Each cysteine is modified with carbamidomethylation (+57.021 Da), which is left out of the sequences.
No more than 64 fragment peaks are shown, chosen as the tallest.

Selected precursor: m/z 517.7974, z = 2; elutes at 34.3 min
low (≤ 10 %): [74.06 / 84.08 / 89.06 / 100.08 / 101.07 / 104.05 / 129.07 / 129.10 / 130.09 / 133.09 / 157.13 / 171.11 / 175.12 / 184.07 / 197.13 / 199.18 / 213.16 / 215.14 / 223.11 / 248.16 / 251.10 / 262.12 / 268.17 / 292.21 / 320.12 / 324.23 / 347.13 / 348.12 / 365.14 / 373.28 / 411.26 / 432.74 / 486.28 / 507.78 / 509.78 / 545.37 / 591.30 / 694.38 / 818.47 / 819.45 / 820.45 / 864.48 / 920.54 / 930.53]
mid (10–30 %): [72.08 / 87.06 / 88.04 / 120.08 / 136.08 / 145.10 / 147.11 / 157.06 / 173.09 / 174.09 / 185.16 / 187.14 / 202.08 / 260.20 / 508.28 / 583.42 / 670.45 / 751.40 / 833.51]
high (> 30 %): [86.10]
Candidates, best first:
  NSYSPLLLK (prob. 99%)
Error: -0.5 ppm
Cleavages seen: 7 of 8
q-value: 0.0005
Organism: Homo sapiens
Neutral mass: 1033.580 Da
Residues whose order the peaks leave open: P5-L6
Marked peaks: K-17 immonium at 84.08, L/I immonium at 86.10, a1 at 87.06, y1-18 at 129.10, y1-17 at 130.09, Y immonium at 136.08, y1 at 147.11, a2 at 174.09, b2-18 at 184.07, b2 at 202.08, int(SY-28) at 223.11, int(SY) at 251.10, y2 at 260.20, y5^2 at 292.21, int(PLL) at 324.23, b3-18 at 347.13, b3-17 at 348.12, b3 at 365.14, y3 at 373.28, int(SPLL) at 411.26, y5 at 583.42, y6 at 670.45, y7 at 833.51, y8 at 920.54

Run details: The origin of the sample is Homo sapiens. Enzyme used for proteolysis: trypsin. Instrument: Q Exactive, HCD.